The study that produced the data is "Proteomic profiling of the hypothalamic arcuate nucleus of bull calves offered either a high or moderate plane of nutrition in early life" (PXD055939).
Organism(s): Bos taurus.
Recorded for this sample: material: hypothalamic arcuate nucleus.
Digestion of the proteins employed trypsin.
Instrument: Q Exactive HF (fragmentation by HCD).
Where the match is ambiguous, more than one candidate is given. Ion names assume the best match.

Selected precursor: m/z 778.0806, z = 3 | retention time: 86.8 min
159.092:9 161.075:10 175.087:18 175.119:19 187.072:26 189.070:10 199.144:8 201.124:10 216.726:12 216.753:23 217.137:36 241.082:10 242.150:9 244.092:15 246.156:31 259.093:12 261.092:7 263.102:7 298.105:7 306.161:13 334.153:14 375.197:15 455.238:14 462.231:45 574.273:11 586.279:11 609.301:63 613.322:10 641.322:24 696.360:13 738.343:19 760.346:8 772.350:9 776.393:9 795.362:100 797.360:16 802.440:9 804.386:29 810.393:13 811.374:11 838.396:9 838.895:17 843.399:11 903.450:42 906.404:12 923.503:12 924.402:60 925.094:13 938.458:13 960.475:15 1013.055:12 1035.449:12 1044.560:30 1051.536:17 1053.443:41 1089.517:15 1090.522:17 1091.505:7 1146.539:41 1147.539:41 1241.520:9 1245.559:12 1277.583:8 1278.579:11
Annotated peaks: y12^2 696.360; y14^2 +LV 802.440; y16^2 +EI 923.503; y19^2 +GGQ 1044.560; a2 217.137
Sequence: MLGGQEILVPLRDSM(ox)TVSELK
Confidence in the match: weak
Other contenders: nothing close
Observed mass: 2331.220 Da
Looks chimeric with: AFVHWYVGEGMEEGEFSEAR (3+, m/z 777.34): y1 175.119; y2 246.156; y3 375.197; b4 455.238; y4 462.231; y5 609.301; b5 641.322; y6 738.343; y7 795.362; b6 804.386; b7 903.450; y8 924.402; b8 960.475; y9 1053.443; b9 1089.517; b10 1146.539; b11 1277.583